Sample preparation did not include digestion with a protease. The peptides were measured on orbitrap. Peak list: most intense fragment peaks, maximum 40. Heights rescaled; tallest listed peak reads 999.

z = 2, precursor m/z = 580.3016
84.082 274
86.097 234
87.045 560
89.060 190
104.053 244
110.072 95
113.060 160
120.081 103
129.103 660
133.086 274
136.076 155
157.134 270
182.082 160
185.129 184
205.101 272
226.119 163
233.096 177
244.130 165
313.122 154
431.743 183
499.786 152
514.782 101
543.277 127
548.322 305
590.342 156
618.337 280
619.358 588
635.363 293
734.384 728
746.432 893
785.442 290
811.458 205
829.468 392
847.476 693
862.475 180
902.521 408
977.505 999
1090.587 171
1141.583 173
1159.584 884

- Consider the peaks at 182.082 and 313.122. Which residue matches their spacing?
  The gap amounts to 131.040; the matching residue is methionine (M) at residue mass 131.040.

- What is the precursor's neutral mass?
  1158.589 Da; that is (m/z − 1.00728) times 2.

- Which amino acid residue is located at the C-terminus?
  Tyrosine, i.e. Y.

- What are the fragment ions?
  182.082: y1, 313.122: y2, 618.337: b5, 746.432: b6, 847.476: b7, 829.468: b7-H2O, 590.342: a5, 84.082: Imm-K-NH3, 86.097: Imm-L/I, 104.053: Imm-M, 120.081: Imm-F, 136.076: Imm-Y

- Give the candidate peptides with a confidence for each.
  * FRSNIKTMY (confident)

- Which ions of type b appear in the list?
  b5, b6 and b7.

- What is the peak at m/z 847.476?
  That's b7 at m/z 847.476, in other words the first 7 residues (FRSNIKT), charge 1+.

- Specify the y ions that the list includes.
  y1 and y2.